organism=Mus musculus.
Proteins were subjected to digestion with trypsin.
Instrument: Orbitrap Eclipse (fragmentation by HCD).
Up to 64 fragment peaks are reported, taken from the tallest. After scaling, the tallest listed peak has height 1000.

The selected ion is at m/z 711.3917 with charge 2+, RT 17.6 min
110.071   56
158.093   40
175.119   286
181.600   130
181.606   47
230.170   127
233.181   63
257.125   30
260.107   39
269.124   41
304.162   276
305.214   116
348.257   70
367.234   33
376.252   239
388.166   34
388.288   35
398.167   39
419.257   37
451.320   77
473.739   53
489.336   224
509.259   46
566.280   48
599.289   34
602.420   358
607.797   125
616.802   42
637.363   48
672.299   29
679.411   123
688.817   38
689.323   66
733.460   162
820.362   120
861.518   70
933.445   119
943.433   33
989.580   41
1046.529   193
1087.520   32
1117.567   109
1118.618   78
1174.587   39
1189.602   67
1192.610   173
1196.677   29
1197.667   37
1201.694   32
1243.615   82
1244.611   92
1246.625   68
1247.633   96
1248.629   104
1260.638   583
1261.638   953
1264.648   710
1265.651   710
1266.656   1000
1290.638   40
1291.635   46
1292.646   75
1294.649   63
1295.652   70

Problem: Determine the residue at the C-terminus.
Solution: The residue is arginine (R).

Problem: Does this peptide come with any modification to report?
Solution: Yes, the peptide is modified: a TMTpro tag on the N-terminus.

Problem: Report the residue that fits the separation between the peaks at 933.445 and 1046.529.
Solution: A difference of 113.084 is observed; it matches leucine or isoleucine (L/I), residue mass 113.084.

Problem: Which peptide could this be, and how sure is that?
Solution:
- (tmtpro)-ALLMQQEER (confidence 0.99)

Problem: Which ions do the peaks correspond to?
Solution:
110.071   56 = none
158.093   40 = y1-NH3
175.119   286 = y1
181.600   130 = none
181.606   47 = none
230.170   127 = none
233.181   63 = none
257.125   30 = none
260.107   39 = none
269.124   41 = none
304.162   276 = y2
305.214   116 = tag ion
348.257   70 = a1
367.234   33 = none
376.252   239 = b1
388.166   34 = int MQQ
388.288   35 = none
398.167   39 = none
419.257   37 = none
451.320   77 = none
473.739   53 = none
489.336   224 = b2
509.259   46 = none
566.280   48 = none
599.289   34 = none
602.420   358 = b3
607.797   125 = none
616.802   42 = none
637.363   48 = none
672.299   29 = y5-NH3
679.411   123 = none
688.817   38 = none
689.323   66 = y5
733.460   162 = b4
820.362   120 = y6
861.518   70 = b5
933.445   119 = y7
943.433   33 = none
989.580   41 = b6
1046.529   193 = y8
1087.520   32 = none
1117.567   109 = none
1118.618   78 = b7
1174.587   39 = none
1189.602   67 = none
1192.610   173 = none
1196.677   29 = none
1197.667   37 = none
1201.694   32 = none
1243.615   82 = none
1244.611   92 = none
1246.625   68 = none
1247.633   96 = none
1248.629   104 = none
1260.638   583 = none
1261.638   953 = none
1264.648   710 = none
1265.651   710 = none
1266.656   1000 = none
1290.638   40 = none
1291.635   46 = none
1292.646   75 = none
1294.649   63 = none
1295.652   70 = none

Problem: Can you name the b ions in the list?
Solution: b1, b2, b3, b4, b5, b6 and b7.

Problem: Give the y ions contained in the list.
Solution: y1, y2, y5, y6, y7 and y8.

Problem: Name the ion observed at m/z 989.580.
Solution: m/z 989.580: b6, the first 6 residues (ALLMQQ), charge 1+.

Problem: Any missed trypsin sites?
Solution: None were missed.